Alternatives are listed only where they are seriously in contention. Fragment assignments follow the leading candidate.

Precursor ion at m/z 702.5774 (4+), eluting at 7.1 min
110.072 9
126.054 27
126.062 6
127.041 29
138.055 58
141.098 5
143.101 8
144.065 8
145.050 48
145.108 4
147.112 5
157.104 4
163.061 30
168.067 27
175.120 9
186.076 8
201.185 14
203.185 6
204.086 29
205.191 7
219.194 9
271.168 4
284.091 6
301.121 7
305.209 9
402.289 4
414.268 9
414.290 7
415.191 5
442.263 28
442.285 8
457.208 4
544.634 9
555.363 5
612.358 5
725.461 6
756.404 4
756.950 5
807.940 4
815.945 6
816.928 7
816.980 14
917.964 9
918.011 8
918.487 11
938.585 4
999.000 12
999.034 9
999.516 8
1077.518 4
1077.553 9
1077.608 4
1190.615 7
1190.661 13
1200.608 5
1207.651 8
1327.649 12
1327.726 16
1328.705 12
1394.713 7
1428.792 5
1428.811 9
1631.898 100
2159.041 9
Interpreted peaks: 175.120 y1, 442.263 b1, 555.363 b2, 725.461 b4, 938.585 b6, 138.055 HexNAc fragment, 144.065 HexNAc fragment, 168.067 HexNAc-2H2O, 186.076 HexNAc-H2O, 204.086 HexNAc, 544.634 Y1(3+), 918.011 Y2(2+), 999.034 Y3(2+), 1428.811 Y0, 1631.898 Y1, 110.072 imm(H)
Top hit: [iTRAQ8plex]-HIGINVN[Glycan:HexNAc2Hex6]TTR
Match confidence: 90%
Other contenders: none close
Chemical formula: C106[13C]7H191N22[15N]O58 | Monoisotopic mass: 2806.2909 Da | Explained intensity: 41% | Bonds covered: 5 of 9 | Protein's organism: Arachis hypogaea | Order taken from the database: G3-I4, N5-V6, N7-T9

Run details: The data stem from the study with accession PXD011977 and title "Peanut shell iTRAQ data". Species sampled: Arachis hypogaea. Sample conditions: run type: fraction series; material: shell; extract: high-pH reversed-phase peptide fraction; itraq channels: mixed treatment conditions. Proteins were digested with trypsin. The data come from TripleTOF 5600.